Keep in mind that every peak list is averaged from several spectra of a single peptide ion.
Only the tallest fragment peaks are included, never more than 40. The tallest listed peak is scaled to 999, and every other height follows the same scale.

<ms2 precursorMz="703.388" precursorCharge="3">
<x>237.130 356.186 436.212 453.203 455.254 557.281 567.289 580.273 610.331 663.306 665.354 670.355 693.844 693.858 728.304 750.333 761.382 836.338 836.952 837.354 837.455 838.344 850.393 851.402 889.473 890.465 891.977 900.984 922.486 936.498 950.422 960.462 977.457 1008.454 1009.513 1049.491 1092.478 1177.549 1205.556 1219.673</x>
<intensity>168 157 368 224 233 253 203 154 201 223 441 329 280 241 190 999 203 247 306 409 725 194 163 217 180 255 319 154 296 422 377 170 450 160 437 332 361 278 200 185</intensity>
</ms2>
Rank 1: VHAQPIDKPISGTVVLYDR
Chance of being right: 0.99
Could also be: n/a
Order not shown by the fragments: P5-D7, P9-I10, G12-V14, V15-L16, Y17-R19
Assigned peaks:
b2+ 237.130
y3+ 453.203
y11++ 610.331
y5+ 665.354
y18+++ 670.355
b7+ 761.382
y15++ 836.952
b8+ 889.473
y16-H2O++ 891.977
y16++ 900.984
y8+ 922.486
y17++ 936.498
y9+ 1009.513

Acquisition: The sample under study is from Zea mays. These are CID spectra.